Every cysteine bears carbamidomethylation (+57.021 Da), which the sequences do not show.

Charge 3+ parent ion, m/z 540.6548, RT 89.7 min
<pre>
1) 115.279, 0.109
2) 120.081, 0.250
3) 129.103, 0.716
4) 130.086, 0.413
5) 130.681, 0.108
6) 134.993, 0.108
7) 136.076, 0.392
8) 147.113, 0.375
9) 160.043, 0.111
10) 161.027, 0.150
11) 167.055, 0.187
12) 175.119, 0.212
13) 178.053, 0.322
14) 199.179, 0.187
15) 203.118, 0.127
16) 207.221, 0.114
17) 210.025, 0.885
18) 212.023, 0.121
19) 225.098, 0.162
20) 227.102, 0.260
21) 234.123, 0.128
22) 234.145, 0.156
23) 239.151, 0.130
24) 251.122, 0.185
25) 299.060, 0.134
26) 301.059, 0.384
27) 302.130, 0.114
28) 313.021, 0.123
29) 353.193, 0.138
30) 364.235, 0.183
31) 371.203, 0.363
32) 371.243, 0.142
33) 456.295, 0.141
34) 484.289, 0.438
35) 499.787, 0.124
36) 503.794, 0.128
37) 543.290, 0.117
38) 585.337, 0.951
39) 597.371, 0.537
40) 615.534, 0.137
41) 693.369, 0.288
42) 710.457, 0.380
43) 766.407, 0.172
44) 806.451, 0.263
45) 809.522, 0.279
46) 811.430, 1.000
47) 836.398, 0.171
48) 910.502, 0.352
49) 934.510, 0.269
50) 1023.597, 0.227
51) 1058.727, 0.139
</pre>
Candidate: VRLSEPEVLLIHSK
Confidence: very high
Modifications: none; Elemental formula: C73H126N20O21; Explained intensity: 55%; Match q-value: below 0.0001; Protein match: Uncharacterized protein (LtaPh_2315100, A0A640KIB6); Position in protein: 425-438; Species: Leishmania tarentolae; Precursor neutral mass: 1618.943 Da; Order not fixed by the main ion series: V1-S4, P6-E7
Identified fragments: 811.430 (b7) | 585.337 (b5) | 129.103 (y1-H2O) | 597.371 (y5) | 484.289 (y4) | 130.086 (y1-NH3) | 710.457 (y6) | 147.113 (y1) | 371.203 (y3) | 910.502 (b8) | 809.522 (y7) | 227.102 (int EP) | 120.081 (b2-NH3++) | 1023.597 (b9) | 364.235 (int LIH) | 225.098 (int HS) | 234.145 (y2) | 456.295 (b4) | 353.193 (y3-H2O) | 239.151 (b2-NH3)

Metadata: The study covers Leishmania tarentolae and Trypanosoma cruzi cruzi. The digesting enzyme was trypsin. Setup: Q Exactive, HCD.